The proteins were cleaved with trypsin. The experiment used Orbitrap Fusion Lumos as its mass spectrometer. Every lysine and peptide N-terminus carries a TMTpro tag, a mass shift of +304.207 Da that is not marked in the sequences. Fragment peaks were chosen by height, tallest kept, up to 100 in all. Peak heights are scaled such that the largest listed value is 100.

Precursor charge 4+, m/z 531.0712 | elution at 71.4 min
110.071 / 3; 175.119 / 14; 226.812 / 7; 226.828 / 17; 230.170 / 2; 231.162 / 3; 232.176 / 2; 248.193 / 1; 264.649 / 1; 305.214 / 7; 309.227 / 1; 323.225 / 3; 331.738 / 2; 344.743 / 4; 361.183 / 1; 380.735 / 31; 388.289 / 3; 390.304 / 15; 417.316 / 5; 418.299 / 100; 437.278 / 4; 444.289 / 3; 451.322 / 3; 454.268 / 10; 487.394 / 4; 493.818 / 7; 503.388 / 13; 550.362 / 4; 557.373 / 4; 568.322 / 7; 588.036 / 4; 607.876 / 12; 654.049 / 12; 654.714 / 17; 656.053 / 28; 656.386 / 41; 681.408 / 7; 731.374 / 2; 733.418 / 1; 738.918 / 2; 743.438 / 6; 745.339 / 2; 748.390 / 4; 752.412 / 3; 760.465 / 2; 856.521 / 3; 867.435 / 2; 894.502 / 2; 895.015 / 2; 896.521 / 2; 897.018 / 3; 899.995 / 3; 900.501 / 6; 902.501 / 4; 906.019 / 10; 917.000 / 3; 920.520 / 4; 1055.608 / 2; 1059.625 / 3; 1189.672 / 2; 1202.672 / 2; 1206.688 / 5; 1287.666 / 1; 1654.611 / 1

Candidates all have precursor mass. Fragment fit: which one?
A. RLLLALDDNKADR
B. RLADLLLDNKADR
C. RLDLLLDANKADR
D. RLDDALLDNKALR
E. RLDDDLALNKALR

Which one? B, RLADLLLDNKADR. Totals of matched b and y ions: 6 for A, 14 for B, 6 for C, 2 for D and 2 for E.

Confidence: 99%
Explained peaks:
mz,ion
175.119,y1
361.183,y3
454.268,y5++
568.322,y7++
681.408,y9++
738.918,y10++
231.162,b1++
323.225,b3++
760.465,b4
380.735,b4++
437.278,b5++
493.818,b6++
550.362,b7++
607.876,b8++
557.373,b2-NH3
743.438,b4-NH3
856.521,b5-NH3
656.386,b9-NH3++
733.418,internal DNKA
305.214,intact tag